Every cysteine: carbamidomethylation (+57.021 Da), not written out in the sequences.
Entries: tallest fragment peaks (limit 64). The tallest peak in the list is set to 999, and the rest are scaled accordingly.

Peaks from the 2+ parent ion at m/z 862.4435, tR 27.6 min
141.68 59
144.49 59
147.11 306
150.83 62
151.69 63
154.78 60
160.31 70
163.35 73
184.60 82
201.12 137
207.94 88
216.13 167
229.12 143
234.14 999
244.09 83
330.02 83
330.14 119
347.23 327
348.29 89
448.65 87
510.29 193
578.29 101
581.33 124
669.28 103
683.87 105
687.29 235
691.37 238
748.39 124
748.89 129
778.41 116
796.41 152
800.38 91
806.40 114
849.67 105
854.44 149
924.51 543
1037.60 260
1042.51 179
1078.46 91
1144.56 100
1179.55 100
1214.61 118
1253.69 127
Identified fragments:
| m/z | ion |
|---|---|
| 147.11 | y1+ |
| 234.14 | y2+ |
| 347.23 | y3+ |
| 510.29 | y4+ |
| 581.33 | y5+ |
| 796.41 | y7+ |
| 924.51 | y8+ |
| 1037.60 | y9+ |
| 683.87 | y12++ |
| 748.39 | y13++ |
| 229.12 | b2+ |
| 687.29 | b6+ |
| 800.38 | b7+ |
| 1042.51 | b9+ |
| 1214.61 | b11+ |
| 216.13 | y2-H2O+ |
| 778.41 | y7-H2O+ |
| 669.28 | b6-H2O+ |
| 201.12 | a2+ |
| 244.09 | EN internal |
| 330.14 | NSQ internal |
| 748.89 | y13++ isotope |
Top candidate: IDENSQIKNTAYLSK 99%
Modifications: none; Theoretical neutral mass: 1722.8788 Da; Precursor error: -3.7 ppm; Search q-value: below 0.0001; Source protein: TonB-dependent receptor (Fjoh_3901, A5FD15); Order not fixed by the main ion series: I1-D2, N4-Q6

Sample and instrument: The specimen is from Flavobacterium johnsoniae UW101. Recorded for this sample: strain: UW101; extract: SDS-PAGE gel bands, trypsin digest. Proteins were proteolysed with trypsin. The experiment used Orbitrap Fusion Lumos as its mass spectrometer.